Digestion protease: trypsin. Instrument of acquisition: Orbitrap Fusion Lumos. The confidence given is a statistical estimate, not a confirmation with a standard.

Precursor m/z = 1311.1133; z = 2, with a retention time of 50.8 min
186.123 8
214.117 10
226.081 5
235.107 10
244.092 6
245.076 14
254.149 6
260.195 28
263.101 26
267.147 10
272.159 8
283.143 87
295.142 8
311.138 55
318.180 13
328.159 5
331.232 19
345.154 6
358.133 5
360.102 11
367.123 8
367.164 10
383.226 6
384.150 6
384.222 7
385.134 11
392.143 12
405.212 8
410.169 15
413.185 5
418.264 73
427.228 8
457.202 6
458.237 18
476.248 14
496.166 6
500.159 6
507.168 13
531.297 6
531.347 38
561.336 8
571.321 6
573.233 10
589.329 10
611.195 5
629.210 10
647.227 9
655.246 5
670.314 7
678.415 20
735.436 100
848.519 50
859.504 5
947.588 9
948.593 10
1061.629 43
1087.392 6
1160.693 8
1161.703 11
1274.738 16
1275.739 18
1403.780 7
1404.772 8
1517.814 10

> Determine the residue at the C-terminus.
Lysine, K.

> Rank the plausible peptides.
YFFDEDGTENENVNVIGFISALK
Conf.: almost certain

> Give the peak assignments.
186.123 (int NV-CO); 214.117 (int NV); 226.081 (int EN-H2O); 235.107 (int FD-CO); 244.092 (int EN); 245.076 (int DE); 254.149 (int ISA-H2O); 260.195 (y2); 263.101 (int FD); 267.147 (int FF-CO); 272.159 (int ISA); 283.143 (a2); 295.142 (int FF); 311.138 (b2); 318.180 (int IGF); 328.159 (int NVN); 331.232 (y3); 358.133 (int NEN); 360.102 (int DED); 384.222 (int NVIG); 392.143 (int FDE); 405.212 (int GFIS); 410.169 (int FFD); 418.264 (y4); 427.228 (int NVNV); 457.202 (int NENV); 507.168 (int FDED); 531.347 (y5); 573.233 (b4); 678.415 (y6); 735.436 (y7); 848.519 (y8); 947.588 (y9); 948.593 (y9 13C); 1061.629 (y10); 1160.693 (y11); 1161.703 (y11 13C); 1274.738 (y12); 1275.739 (y12 13C); 1403.780 (y13); 1404.772 (y13 13C); 1517.814 (y14)

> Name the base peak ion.
Peak m/z 735.436 -> y7: the last 7 residues (GFISALK), charge 1+.

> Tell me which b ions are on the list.
b2 and b4.

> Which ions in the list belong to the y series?
y2, y3, y4, y5, y6, y7, y8, y9, y10, y11, y12, y13 and y14.

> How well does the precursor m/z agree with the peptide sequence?
Calculated m/z: 1311.1239; error: -8.1 ppm.